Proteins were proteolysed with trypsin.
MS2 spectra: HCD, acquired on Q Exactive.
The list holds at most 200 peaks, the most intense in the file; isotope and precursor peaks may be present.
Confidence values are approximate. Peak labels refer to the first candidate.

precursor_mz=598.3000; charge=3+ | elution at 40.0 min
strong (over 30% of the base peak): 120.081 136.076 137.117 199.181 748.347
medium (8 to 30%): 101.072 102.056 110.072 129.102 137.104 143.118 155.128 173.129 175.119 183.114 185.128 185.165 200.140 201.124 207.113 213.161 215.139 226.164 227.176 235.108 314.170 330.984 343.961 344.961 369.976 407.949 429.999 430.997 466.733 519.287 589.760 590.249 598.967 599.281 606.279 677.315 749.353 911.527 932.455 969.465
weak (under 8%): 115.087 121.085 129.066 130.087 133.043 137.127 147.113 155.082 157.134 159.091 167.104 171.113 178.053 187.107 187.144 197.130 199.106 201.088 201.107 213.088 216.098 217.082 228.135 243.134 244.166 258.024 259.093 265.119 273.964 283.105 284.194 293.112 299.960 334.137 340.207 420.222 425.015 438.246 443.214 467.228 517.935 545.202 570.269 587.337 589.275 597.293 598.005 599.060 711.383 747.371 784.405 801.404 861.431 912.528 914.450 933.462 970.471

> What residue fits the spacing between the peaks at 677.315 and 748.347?
The two peaks differ by 71.032; this matches alanine (A), residue mass 71.037.

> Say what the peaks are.
y1+: 185.13
y2+: 314.17
y3+: 443.21
y4+: 606.28
y5+: 677.32
y6+: 748.35
y7+: 861.43
b5+: 587.34
b8+: 932.46
b8++: 466.73
b8-H2O+: 914.45
imm E: 102.06
imm H: 110.07
imm Y: 136.08
y6+ 13C: 749.35
b8+ 13C: 933.46

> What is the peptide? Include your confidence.
K[+8.0142]HEAIETDIAAYEER[+10.0083]
Probability correct: 0.99
Competing matches: none found